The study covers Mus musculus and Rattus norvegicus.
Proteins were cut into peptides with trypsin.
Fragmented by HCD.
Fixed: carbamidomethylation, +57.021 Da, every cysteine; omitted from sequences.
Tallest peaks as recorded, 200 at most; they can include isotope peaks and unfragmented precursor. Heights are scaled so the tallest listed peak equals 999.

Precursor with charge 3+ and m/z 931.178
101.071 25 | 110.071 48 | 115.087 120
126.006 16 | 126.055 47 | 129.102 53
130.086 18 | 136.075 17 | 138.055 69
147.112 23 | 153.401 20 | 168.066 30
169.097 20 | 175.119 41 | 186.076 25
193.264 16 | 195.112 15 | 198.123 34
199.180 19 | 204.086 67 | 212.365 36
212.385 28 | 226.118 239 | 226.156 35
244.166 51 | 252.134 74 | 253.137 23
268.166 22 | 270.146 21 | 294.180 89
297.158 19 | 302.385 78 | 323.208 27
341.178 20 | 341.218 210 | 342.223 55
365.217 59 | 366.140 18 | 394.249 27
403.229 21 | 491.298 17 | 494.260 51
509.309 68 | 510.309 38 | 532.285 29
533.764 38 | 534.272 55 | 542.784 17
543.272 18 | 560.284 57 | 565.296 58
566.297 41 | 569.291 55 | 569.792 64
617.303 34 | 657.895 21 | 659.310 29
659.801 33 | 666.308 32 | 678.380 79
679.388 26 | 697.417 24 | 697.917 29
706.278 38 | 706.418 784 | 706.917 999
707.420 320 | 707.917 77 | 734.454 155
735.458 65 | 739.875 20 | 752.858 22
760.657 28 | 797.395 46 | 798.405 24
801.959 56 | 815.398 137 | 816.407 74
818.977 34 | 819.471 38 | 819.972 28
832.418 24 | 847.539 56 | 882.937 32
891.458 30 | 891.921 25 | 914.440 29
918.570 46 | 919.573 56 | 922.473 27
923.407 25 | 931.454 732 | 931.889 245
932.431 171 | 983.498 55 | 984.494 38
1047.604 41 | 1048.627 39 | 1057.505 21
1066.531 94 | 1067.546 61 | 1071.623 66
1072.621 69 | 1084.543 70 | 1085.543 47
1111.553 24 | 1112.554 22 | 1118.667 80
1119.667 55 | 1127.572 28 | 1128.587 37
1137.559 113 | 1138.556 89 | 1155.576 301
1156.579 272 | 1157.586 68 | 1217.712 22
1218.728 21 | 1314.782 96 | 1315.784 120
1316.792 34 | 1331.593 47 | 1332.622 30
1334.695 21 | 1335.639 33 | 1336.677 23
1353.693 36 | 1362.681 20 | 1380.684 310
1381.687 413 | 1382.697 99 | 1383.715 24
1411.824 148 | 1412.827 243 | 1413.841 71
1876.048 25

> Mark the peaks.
[(147.112, "y1"), (244.166, "y2"), (341.218, "y3"), (509.309, "y5"), (734.454, "y7"), (847.539, "y8"), (918.570, "y9"), (1047.604, "y10"), (1118.667, "y11"), (1217.712, "y12"), (1314.782, "y13"), (657.895, "y13++"), (1411.824, "y14"), (706.418, "y14++"), (818.977, "y16++"), (560.284, "b5"), (617.303, "b6"), (815.398, "b8"), (983.498, "b10"), (1084.543, "b11"), (542.784, "b11++"), (1155.576, "b12"), (1380.684, "b14"), (129.102, "y1-H2O"), (130.086, "y1-NH3"), (226.156, "y2-H2O"), (323.208, "y3-H2O"), (394.249, "y4-H2O"), (198.123, "y4-NH3++"), (697.417, "y14-H2O++"), (697.917, "y14-NH3++"), (797.395, "b8-H2O"), (1066.531, "b11-H2O"), (533.764, "b11-H2O++"), (534.272, "b11-NH3++"), (1137.559, "b12-H2O"), (569.291, "b12-H2O++"), (569.792, "b12-NH3++"), (1362.681, "b14-H2O"), (532.285, "a5"), (1127.572, "a12"), (169.097, "internal-PA"), (195.112, "internal-PP"), (226.118, "internal-PQ"), (252.134, "internal-TPA-H2O"), (268.166, "internal-PVA"), (270.146, "internal-TPA"), (294.180, "internal-PPV"), (297.158, "internal-APQ"), (341.178, "internal-PATA"), (365.217, "internal-PPVA"), (491.298, "internal-PKPAP"), (494.260, "internal-PPVAE"), (565.296, "internal-PPVAEA"), (566.297, "internal-PATAPQ"), (101.071, "imm(Q)"), (110.071, "imm(H)"), (253.137, "internal-TPA-H2O M+1"), (342.223, "y3 M+1"), (510.309, "y5 M+1"), (706.917, "y14++ M+1"), (707.420, "y14++ M+2"), (707.917, "y14++ M+3"), (735.458, "y7 M+1"), (798.405, "b8-H2O M+1"), (816.407, "b8 M+1"), (819.471, "y16++ M+1"), (819.972, "y16++ M+2"), (984.494, "b10 M+1"), (1067.546, "b11-H2O M+1"), (1085.543, "b11 M+1"), (1119.667, "y11 M+1"), (1128.587, "a12 M+1"), (1138.556, "b12-H2O M+1"), (1156.579, "b12 M+1"), (1157.586, "b12 M+2"), (1218.728, "y12 M+1"), (1315.784, "y13 M+1"), (1316.792, "y13 M+2"), (1381.687, "b14 M+1"), (1382.697, "b14 M+2"), (1383.715, "b14 M+3"), (1412.827, "y14 M+1"), (1413.841, "y14 M+2")]

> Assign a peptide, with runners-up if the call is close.
  [Gln->pyro-Glu]-QPTLHGPTPATAPQPPVAEALPKPAPPK (confident)

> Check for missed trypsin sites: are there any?
Missed cleavages: none.

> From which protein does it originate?
Protein piccolo (Pclo, Q9QYX7, Mus musculus), residues 651 to 678.